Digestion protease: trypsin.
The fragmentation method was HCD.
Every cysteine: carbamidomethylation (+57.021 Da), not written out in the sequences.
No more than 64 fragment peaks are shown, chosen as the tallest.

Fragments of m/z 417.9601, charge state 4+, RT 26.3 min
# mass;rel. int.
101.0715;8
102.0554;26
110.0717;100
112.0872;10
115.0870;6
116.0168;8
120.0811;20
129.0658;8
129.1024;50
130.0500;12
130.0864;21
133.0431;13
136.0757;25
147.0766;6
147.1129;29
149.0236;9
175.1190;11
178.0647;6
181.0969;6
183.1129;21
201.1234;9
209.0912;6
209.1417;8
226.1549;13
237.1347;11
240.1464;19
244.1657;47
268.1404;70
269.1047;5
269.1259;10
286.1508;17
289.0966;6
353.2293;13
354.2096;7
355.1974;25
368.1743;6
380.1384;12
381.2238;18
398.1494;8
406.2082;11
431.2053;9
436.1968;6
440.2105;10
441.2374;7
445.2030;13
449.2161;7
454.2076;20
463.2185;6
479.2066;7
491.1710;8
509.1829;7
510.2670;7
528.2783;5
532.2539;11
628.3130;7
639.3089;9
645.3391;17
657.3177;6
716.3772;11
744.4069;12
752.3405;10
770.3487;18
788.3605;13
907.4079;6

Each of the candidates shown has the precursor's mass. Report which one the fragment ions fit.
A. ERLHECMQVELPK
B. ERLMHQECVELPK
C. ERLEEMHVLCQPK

Answer C: ERLEEMHVLCQPK. The matched b and y ions number 3 for A, 3 for B and 11 for C.

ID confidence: 0.99
Annotated peaks: 101.0715 imm. Q; 102.0554 a1; 110.0717 imm. H; 112.0872 imm. R-NH3; 129.1024 y1-H2O; 130.0864 y1-NH3; 133.0431 imm. C(cam); 147.1129 y1; 209.1417 internal HV-CO; 226.1549 y2-H2O; 237.1347 internal HV; 244.1657 y2; 268.1404 b2-H2O; 269.1047 internal MH; 269.1259 b2-NH3; 286.1508 b2; 289.0966 internal CQ; 355.1974 y3-NH3; 368.1743 internal MHV; 380.1384 internal EMH-H2O; 381.2238 b3-H2O; 398.1494 internal EMH; 441.2374 y7²⁺; 454.2076 b7-H2O²⁺; 463.2185 b7²⁺; 510.2670 b4-H2O; 528.2783 b4; 532.2539 y4; 628.3130 y5-NH3; 639.3089 b5-H2O; 645.3391 y5; 657.3177 b5; 744.4069 y6; 770.3487 b6-H2O; 788.3605 b6; 907.4079 b7-H2O